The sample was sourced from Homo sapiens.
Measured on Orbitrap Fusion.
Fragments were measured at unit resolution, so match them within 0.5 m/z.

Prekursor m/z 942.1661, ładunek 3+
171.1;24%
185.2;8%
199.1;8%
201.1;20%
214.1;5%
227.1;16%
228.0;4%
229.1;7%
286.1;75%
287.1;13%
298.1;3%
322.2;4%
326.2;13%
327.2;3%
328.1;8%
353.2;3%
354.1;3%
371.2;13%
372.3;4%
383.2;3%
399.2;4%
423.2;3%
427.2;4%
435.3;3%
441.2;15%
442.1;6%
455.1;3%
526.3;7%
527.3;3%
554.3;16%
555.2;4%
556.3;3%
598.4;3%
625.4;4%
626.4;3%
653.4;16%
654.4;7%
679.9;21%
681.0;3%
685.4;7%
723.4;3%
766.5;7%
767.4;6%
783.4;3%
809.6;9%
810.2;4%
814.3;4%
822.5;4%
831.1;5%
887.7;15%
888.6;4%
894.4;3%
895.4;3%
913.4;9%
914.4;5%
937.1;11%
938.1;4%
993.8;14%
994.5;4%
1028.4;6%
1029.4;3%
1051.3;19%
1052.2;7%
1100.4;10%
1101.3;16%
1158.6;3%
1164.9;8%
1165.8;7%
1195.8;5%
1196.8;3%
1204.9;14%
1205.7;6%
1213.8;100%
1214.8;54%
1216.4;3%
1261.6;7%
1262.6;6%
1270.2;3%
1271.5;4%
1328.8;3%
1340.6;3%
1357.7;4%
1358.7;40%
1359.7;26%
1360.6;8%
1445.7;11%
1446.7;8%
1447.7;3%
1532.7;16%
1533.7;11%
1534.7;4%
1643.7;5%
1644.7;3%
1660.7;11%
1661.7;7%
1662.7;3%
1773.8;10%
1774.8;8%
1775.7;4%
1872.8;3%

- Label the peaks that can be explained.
  185.2 (y1), 322.2 (y2), 435.3 (y3), 685.4 (y5), 814.3 (y6), 913.4 (y7), 1028.4 (y8), 1261.6 (y10), 1358.7 (y11), 679.9 (y11 2+), 1445.7 (y12), 723.4 (y12 2+), 1532.7 (y13), 554.3 (y14 3+), 1773.8 (y15), 887.7 (y15 2+), 1872.8 (y16), 937.1 (y16 2+), 993.8 (y17 2+), 1051.3 (y18 2+), 1100.4 (y19 2+), 1213.8 (y21 2+), 809.6 (y21 3+), 1270.2 (y22 2+), 171.1 (b2), 286.1 (b3), 399.2 (b4), 625.4 (b6), 1340.6 (y11-H2O), 371.2 (a4), 1660.7 (y14 or b16), 914.4 (y7 13C), 1029.4 (y8 13C), 1262.6 (y10 13C), 1359.7 (y11 13C), 1446.7 (y12 13C), 1533.7 (y13 13C), 1774.8 (y15 13C)

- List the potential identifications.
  {"GLDIPEVDLVIQSSPPK[+8.0142]DVESYIHR[+10.0083]": "99%"}

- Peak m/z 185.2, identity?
  The peak at m/z 185.2 comes from y1, that is, the last residue (R), charge 1+.

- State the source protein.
  Nucleolar RNA helicase 2 (DDX21, Q9NR30), residues 500 to 524.